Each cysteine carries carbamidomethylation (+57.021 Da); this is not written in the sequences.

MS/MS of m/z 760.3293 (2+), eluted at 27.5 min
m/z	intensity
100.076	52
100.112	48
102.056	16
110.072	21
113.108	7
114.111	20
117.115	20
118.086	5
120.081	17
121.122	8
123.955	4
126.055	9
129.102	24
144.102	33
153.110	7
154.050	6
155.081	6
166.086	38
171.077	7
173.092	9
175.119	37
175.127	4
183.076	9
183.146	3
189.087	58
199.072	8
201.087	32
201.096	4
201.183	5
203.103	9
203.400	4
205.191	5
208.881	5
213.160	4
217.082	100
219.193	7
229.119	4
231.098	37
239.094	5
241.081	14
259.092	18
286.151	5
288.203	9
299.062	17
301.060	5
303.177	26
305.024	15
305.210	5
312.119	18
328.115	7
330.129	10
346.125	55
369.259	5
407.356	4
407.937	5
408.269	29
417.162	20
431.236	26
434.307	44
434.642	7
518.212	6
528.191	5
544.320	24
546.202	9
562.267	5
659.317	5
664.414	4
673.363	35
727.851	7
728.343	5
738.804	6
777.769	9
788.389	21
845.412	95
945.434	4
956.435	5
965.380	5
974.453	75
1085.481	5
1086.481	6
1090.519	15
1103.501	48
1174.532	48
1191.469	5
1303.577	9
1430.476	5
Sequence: SEEAEEGDELQQR
Conf.: confident, 99%
Mods: none; Elemental formula: C59H94N18O29; Calculated monoisotopic mass: 1518.6434 Da; Backbone bonds with an ion: 11 of 12; From protein: Protein Hook homolog 2 (HOOK2, Q96ED9); Residues: 181-193; Precursor neutral mass: 1518.644 Da; Order not shown by the fragments: S1-E2
Ions assigned:
| m/z | ion |
|---|---|
| 175.119 | y1 |
| 303.177 | y2 |
| 431.236 | y3 |
| 544.320 | y4 |
| 673.363 | y5 |
| 788.389 | y6 |
| 845.412 | y7 |
| 974.453 | y8 |
| 1103.501 | y9 |
| 1174.532 | y10 |
| 1303.577 | y11 |
| 217.082 | b2 |
| 346.125 | b3 |
| 417.162 | b4 |
| 546.202 | b5 |
| 286.151 | y2-NH3 |
| 956.435 | y8-H2O |
| 1085.481 | y9-H2O |
| 199.072 | b2-H2O |
| 328.115 | b3-H2O |
| 528.191 | b5-H2O |
| 189.087 | a2 |
| 518.212 | a5 |
| 173.092 | int EA-CO |
| 183.076 | int EA-H2O |
| 201.087 | int EA |
| 231.098 | int EE-CO |
| 241.081 | int EE-H2O |
| 259.092 | int EE |
| 312.119 | int EEA-H2O |
| 330.129 | int EEA |
| 102.056 | imm E |
| 1086.481 | y9-H2O 13C |

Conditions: Sample species: Homo sapiens. Sample conditions: material: kidney tissue; method: LC-MS/MS, Q Exactive HF. Fragmentation was carried out by HCD.